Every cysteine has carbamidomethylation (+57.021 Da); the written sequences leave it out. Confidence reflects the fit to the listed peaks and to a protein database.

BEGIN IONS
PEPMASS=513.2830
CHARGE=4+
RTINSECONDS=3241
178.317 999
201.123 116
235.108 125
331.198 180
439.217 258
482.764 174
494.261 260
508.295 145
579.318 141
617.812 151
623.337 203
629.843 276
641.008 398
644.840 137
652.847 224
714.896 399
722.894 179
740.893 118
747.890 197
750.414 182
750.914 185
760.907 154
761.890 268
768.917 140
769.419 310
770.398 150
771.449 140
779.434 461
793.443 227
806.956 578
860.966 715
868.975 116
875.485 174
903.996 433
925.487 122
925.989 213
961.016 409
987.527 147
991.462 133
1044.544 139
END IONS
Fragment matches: y16²⁺ (868.975), z4 (439.217), z6 +AI (623.337), z8 +AV (793.443), z14²⁺ (722.894), z15²⁺ +L (779.434), z16²⁺ +Y (860.966), z17²⁺ +E (925.487), c3 +LAE (331.198), c4 +Y (494.261), c8 (987.527), c9 +G (1044.544), c10²⁺ +L (579.318), c11²⁺ +T (629.843), c13²⁺ +AV (714.896), c14²⁺ +A (750.414), c15²⁺ +I (806.956), c16²⁺ +H (875.485), c17²⁺ +G (903.996), c18²⁺ +N (961.016), c18³⁺ (641.008), c14²⁺ iso1 (750.914), z17²⁺ iso1 (925.989)
What it could be:
- LAEYLDKHGLTAVAIHGNK | 99%
Monoisotopic mass: 2049.1007 Da; Precursor error: +1.1 ppm; Intensity explained: 63%; Cleavages seen: 14 of 18; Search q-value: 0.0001

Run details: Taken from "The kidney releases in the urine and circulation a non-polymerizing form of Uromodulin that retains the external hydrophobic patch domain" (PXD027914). The sample: organism: Homo sapiens; method: Orbitrap Fusion Lumos, trypsin digest, EThcD. The sample was digested using trypsin. Precursor fragmentation: EThcD.